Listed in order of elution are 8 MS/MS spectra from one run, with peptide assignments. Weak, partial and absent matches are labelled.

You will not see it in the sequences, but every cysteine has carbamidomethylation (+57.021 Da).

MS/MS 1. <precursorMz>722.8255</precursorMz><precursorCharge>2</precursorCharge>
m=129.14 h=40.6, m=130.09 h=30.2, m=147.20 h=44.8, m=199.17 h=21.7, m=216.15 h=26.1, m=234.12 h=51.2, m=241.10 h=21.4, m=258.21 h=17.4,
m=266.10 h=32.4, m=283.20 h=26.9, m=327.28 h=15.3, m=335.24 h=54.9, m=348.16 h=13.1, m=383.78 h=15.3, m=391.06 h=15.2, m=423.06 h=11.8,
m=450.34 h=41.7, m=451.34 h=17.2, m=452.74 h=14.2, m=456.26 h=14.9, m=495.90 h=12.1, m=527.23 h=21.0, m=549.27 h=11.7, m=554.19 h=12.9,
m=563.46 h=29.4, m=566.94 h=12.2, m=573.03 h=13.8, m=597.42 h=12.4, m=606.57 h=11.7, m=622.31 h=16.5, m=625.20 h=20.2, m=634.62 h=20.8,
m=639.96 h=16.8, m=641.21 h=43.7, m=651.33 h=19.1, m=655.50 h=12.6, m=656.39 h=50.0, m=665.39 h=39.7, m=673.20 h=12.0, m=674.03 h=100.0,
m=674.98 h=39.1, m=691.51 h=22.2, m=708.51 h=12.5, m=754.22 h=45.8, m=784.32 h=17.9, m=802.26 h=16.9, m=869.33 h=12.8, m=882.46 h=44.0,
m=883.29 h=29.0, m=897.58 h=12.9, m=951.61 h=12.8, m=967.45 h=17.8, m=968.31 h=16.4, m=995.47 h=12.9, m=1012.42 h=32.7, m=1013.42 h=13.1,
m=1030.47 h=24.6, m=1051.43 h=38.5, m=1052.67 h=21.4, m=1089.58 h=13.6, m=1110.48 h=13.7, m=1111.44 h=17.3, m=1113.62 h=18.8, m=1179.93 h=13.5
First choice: TRS(+79.97)EAEQIDTSK
Estimated probability: 85%
Competing matches: T(+79.97)RSEAEQIDTSK (10%)
Monoisotopic mass: 1443.6243 Da | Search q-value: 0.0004 | Source protein: Condensin complex subunit 3 (YCG1, Q06680) | Position in protein: 979-990
Peak assignments, assuming the first: 129.14: y1-H2O, 147.20: y1, 234.12: y2, 258.21: b2, 327.28: b3-H3PO4, 335.24: y3, 450.34: y4, 451.34: y4 isotope, 456.26: b4-H3PO4, 554.19: b4, 563.46: y5, 597.42: a5 or b10-H2O++, 625.20: b5, 656.39: b6-H3PO4, 674.03: p-H3PO4++, 691.51: y6, 882.46: b7, 883.29: b7 isotope, 897.58: b8-H3PO4, 995.47: b8, 1089.58: y10-H3PO4, 1110.48: b9, 1113.62: b10-H3PO4

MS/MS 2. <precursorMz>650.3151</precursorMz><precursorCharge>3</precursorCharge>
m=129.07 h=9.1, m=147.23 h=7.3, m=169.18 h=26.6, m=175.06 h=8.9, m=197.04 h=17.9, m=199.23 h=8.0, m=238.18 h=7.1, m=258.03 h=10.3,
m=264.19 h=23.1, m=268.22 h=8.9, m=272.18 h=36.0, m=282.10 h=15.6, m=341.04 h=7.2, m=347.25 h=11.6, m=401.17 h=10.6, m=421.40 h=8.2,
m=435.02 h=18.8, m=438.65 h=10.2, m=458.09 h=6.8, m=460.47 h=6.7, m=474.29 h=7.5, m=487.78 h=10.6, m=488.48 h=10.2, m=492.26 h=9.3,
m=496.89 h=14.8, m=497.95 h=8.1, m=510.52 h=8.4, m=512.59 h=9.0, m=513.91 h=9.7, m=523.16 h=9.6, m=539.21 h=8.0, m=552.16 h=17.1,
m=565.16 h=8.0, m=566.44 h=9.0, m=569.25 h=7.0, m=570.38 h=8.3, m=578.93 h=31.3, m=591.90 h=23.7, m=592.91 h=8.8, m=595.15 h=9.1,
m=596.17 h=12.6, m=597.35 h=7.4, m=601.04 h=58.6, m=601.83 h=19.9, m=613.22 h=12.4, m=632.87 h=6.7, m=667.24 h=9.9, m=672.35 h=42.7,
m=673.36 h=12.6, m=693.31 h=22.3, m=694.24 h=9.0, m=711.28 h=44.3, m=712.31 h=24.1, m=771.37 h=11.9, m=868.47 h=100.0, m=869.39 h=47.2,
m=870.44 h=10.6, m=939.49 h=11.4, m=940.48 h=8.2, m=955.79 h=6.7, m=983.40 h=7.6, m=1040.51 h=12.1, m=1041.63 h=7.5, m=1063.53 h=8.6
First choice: RTS(+79.97)GTQPTTAPVAAEEPR
Estimated probability: 70%
Competing matches: RT(+79.97)SGTQPTTAPVAAEEPR (15%); RTSGT(+79.97)QPTTAPVAAEEPR (10%)
Source protein: Glucose transport transcription regulator RGT1 (RGT1, P32862) | Position in protein: 1128-1145
Peak assignments, assuming the first: 129.07: a1, 175.06: y1, 272.18: y2, 401.17: y3, 492.26: b10-H3PO4++, 496.89: b9-H2O++, 565.16: b5-H2O, 613.22: b6-H3PO4, 672.35: y6, 673.36: y6 isotope, 693.31: b6-H2O, 711.28: b6, 712.31: b6 isotope, 771.37: y7, 868.47: y8, 869.39: y8 isotope, 939.49: y9, 940.48: y9 isotope, 983.40: b10-H3PO4, 1040.51: y10, 1041.63: y10 isotope

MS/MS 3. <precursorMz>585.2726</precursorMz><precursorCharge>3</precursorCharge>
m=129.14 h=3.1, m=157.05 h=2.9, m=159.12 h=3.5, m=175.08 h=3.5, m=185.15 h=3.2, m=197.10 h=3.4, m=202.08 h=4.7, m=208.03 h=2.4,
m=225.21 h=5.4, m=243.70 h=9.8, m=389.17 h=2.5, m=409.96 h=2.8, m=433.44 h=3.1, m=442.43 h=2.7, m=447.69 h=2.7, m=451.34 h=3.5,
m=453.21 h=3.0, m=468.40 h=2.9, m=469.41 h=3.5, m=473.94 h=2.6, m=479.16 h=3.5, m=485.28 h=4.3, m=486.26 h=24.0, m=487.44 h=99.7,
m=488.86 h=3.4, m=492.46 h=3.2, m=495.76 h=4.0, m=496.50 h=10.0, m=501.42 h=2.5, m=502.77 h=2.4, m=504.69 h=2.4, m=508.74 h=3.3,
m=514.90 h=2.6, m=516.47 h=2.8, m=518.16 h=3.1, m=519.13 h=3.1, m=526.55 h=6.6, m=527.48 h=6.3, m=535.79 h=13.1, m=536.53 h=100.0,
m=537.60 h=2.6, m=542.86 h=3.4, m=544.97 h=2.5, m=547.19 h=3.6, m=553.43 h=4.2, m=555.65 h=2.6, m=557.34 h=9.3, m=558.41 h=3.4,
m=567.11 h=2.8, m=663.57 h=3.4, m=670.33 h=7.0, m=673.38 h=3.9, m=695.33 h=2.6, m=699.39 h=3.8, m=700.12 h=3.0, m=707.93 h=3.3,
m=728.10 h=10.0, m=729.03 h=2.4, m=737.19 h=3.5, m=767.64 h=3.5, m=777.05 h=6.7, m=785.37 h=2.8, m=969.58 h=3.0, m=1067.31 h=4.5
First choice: SNGANRDS(+79.97)SDLAPTLR
Estimated probability: 50%
Competing matches: SNGANRDSS(+79.97)DLAPTLR (45%)
Source protein: Cell division control protein 24 (CDC24, P11433) | Position in protein: 93-108
Peak assignments, assuming the first: 175.08: y1, 202.08: b2, 243.70: y4++, 389.17: y3, 485.28: b9++, 486.26: y4, 542.86: b10++, 557.34: y5, 558.41: y5 isotope, 670.33: y6, 699.39: y13-H3PO4++, 728.10: y14-H3PO4++, 777.05: y14++

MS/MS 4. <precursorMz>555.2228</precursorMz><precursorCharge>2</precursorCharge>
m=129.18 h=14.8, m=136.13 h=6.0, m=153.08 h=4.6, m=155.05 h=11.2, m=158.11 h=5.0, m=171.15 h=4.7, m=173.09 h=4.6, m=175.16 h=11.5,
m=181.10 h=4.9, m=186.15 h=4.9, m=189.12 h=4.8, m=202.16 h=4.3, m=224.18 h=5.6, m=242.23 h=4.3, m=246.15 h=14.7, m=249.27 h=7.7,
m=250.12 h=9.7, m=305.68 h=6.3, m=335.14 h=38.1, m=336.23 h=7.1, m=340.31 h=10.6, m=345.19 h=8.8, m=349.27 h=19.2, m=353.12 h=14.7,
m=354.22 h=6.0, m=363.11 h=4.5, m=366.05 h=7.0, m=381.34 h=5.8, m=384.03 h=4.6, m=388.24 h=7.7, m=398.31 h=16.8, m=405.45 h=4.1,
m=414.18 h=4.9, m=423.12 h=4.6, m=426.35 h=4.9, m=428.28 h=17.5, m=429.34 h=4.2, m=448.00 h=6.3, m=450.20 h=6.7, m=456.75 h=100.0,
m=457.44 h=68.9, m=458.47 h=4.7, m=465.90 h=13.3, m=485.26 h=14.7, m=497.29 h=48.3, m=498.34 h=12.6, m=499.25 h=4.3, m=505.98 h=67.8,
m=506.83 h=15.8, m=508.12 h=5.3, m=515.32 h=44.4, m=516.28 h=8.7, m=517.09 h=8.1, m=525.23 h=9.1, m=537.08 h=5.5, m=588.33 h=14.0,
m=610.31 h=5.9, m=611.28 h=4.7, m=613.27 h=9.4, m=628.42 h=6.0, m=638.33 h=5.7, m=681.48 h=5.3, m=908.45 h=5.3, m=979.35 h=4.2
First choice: ESS(+79.97)IST(+79.97)VAR
Estimated probability: 50%
Competing matches: ES(+79.97)SIST(+79.97)VAR (30%); ESS(+79.97)IS(+79.97)TVAR (10%); ES(+79.97)SIS(+79.97)TVAR (5%)
Source protein: Defect at low temperature protein 1 (DLT1, Q04216) | Position in protein: 293-301
Peak assignments, assuming the first: 158.11: y1-NH3, 175.16: y1, 189.12: a2, 246.15: y2, 345.19: y3, 366.05: b3-H2O, 384.03: b3, 398.31: y7-H3PO4++, 428.28: y4-H3PO4, 429.34: y4-H3PO4 isotope, 497.29: b4, 498.34: b4 isotope, 505.98: p-H3PO4++, 515.32: y5-H3PO4, 516.28: y5-H3PO4 isotope, 613.27: y5, 628.42: y6-H3PO4

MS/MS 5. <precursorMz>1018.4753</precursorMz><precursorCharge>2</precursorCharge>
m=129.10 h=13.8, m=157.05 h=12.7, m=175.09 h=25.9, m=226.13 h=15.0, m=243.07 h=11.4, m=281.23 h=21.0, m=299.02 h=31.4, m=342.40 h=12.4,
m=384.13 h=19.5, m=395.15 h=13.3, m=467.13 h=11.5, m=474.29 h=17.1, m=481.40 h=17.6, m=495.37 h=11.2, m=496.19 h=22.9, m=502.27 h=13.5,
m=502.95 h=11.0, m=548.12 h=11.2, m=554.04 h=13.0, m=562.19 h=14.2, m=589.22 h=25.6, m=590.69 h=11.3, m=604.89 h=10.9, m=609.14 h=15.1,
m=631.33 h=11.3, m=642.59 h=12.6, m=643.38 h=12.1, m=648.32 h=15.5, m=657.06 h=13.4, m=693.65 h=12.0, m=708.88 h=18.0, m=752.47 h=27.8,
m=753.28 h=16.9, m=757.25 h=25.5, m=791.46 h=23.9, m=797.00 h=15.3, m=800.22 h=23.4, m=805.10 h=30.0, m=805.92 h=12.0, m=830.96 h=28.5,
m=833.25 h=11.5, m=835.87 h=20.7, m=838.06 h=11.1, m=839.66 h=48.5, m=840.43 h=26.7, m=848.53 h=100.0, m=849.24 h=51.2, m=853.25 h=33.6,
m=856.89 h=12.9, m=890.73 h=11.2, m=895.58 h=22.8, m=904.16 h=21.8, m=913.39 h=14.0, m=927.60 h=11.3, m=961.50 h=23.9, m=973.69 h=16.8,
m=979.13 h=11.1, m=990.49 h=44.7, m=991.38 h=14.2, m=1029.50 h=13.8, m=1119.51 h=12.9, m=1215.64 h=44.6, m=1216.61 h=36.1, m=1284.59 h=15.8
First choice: IEPSNIS(+79.97)PQHTYSNNVR
Estimated probability: 90%
Competing matches: IEPS(+79.97)NISPQHTYSNNVR (10%)
Monoisotopic mass: 2034.9160 Da | Source protein: Protein SCD5 (SCD5, P34758) | Position in protein: 558-574
Peak assignments, assuming the first: 157.05: y1-H2O, 175.09: y1, 243.07: b2, 502.27: y4, 589.22: y5, 752.47: y6, 753.28: y6 isotope, 848.53: y15-H3PO4++, 849.24: y14++, 853.25: y7, 990.49: y8, 991.38: y8 isotope, 1029.50: b9-NH3, 1215.64: y10, 1216.61: y10 isotope, 1284.59: b11 or y11-H3PO4

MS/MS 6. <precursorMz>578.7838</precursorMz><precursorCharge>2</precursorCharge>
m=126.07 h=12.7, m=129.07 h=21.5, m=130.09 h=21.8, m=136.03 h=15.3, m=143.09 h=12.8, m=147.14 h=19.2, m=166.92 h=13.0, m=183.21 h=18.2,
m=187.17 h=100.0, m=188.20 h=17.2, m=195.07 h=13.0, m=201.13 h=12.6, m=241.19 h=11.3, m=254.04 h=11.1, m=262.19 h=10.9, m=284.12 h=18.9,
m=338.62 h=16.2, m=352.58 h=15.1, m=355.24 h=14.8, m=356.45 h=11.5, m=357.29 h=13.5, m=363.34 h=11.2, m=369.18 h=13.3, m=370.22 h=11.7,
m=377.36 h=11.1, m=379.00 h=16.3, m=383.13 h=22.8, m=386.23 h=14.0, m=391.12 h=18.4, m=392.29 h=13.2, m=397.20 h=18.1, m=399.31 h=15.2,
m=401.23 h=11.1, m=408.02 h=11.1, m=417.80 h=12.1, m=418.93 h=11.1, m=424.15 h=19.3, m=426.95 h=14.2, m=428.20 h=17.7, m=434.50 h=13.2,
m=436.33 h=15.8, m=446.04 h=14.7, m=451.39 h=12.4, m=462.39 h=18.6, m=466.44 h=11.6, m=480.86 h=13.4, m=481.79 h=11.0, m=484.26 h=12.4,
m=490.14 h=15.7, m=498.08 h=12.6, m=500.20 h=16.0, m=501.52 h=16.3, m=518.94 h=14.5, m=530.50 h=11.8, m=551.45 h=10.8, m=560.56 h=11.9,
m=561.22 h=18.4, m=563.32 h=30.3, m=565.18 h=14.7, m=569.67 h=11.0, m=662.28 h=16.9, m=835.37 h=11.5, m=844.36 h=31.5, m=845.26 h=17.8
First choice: TIS(+79.97)IVTAEDK
Estimated probability: 75%
Competing matches: T(+79.97)ISIVTAEDK (25%)
Source protein: Nuclear protein STH1/NPS1 (STH1, P32597) | Position in protein: 1154-1163
Peak assignments, assuming the first: 129.07: y1-H2O, 147.14: y1, 187.17: a2, 262.19: y2, 284.12: b3-H3PO4, 391.12: y3, 397.20: b4-H3PO4, 462.39: y4, 563.32: y5, 662.28: y6, 844.36: y8-H3PO4, 845.26: y8-H3PO4 isotope

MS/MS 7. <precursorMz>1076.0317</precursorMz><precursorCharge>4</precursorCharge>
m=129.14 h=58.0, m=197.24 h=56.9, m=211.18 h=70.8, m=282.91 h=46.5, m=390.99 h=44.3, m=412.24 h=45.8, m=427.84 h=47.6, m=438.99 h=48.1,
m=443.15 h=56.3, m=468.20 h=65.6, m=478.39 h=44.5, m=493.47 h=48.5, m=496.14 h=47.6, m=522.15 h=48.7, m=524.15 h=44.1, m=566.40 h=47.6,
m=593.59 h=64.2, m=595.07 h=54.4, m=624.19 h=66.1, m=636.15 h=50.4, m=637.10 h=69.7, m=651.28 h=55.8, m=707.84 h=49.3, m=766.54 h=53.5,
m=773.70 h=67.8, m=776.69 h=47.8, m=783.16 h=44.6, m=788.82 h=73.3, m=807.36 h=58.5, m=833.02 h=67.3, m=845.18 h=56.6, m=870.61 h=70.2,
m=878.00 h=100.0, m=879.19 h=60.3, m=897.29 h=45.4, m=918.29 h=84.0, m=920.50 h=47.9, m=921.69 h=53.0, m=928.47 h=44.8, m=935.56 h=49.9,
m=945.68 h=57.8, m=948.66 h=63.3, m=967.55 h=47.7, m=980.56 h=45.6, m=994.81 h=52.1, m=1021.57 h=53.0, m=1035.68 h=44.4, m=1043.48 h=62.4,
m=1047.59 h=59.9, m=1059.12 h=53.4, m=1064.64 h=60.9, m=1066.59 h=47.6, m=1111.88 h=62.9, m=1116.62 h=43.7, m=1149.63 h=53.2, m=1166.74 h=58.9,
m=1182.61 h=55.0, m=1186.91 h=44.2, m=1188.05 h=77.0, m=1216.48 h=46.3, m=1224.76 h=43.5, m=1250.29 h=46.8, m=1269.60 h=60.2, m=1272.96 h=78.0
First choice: no confident match

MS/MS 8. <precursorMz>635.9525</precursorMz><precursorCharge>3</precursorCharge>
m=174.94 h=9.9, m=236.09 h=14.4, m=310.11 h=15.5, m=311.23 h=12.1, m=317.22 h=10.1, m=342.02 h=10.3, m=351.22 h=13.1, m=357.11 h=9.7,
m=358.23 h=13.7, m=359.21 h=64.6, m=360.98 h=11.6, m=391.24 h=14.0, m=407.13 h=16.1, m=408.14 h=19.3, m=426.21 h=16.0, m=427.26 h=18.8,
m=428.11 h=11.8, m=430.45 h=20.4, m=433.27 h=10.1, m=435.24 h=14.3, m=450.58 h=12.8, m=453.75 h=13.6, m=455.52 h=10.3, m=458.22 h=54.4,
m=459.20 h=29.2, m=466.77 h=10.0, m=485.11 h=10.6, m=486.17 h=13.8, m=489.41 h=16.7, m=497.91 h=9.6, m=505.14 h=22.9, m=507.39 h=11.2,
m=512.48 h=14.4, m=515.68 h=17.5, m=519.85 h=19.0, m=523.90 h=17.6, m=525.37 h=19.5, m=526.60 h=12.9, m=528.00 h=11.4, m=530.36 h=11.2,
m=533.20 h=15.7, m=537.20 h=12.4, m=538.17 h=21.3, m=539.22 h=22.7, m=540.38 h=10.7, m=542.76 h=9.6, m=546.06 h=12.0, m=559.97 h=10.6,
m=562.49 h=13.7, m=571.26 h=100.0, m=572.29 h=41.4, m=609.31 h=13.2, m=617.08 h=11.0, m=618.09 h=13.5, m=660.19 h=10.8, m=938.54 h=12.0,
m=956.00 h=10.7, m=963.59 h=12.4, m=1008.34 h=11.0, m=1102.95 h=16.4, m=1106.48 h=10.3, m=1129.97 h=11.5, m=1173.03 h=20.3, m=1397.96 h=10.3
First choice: IGADSIS(+79.97)SS(+79.97)DEILVPSR
Estimated probability: 25%
Competing matches: IGADSIS(+79.97)S(+79.97)SDEILVPSR (25%); IGADS(+79.97)ISS(+79.97)SDEILVPSR (15%); IGADS(+79.97)ISSS(+79.97)DEILVPSR (10%)
Peak assignments, assuming the first: 174.94: y1, 357.11: b4 or b8-H3PO4++, 359.21: y3, 426.21: b5-H2O, 458.22: y4, 538.17: b10-H2O++, 539.22: b6-H2O or y9-H2O++, 542.76: y10-H3PO4++, 571.26: y5, 572.29: y5 isotope

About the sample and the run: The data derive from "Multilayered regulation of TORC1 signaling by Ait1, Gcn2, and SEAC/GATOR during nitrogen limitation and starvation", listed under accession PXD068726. The sample is from Saccharomyces cerevisiae. The protease here was trypsin. Analysis was carried out on Orbitrap Fusion Lumos. Fragment masses are of low resolution, good to about 0.5 m/z.